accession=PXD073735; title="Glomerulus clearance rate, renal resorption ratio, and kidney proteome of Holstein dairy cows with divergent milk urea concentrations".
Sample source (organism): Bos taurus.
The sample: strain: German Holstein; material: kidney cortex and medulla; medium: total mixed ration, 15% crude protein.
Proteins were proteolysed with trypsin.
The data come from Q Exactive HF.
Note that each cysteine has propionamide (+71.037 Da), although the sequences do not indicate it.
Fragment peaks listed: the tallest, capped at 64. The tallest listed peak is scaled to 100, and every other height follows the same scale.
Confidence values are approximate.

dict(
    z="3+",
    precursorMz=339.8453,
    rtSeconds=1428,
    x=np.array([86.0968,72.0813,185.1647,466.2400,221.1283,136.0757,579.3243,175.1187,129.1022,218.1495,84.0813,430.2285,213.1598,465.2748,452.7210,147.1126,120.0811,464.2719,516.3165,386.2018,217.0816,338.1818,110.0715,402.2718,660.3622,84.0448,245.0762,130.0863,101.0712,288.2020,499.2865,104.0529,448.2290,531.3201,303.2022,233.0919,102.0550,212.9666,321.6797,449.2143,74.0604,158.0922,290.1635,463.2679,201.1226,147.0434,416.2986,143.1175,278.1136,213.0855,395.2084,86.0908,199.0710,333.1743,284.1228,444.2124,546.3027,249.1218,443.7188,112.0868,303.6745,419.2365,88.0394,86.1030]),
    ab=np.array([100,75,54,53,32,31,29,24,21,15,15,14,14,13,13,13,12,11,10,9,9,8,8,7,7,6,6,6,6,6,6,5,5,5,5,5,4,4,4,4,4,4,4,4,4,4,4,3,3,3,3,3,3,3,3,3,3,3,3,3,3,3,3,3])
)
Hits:
1. LDEEDKLR [almost certain]
Modified residues: none | Calculated mass: 1016.5138 Da | Intensity explained: 29% | Bonds covered: 7 of 7 | Source protein: Kynureninase (KYNU, A0A3Q1MGN6) | Residues: 65-72 | Stretches of unproven order: none
Peak labels: {"imm E-H2O": 84.0448, "imm K-NH3": 84.0813, "imm L/I": 86.0968, "imm D": 88.0394, "imm E": 102.0550, "imm R-NH3": 112.0868, "y1-NH3": 158.0922, "y1": 175.1187, "a2": 201.1226, "y2": 288.2020, "y5-H2O^2": 321.6797, "y6-H2O^2": 386.2018, "y6^2": 395.2084, "y3": 416.2986, "y7-H2O^2": 443.7188, "y7-NH3^2": 444.2124, "y7^2": 452.7210, "y4": 531.3201, "y5": 660.3622}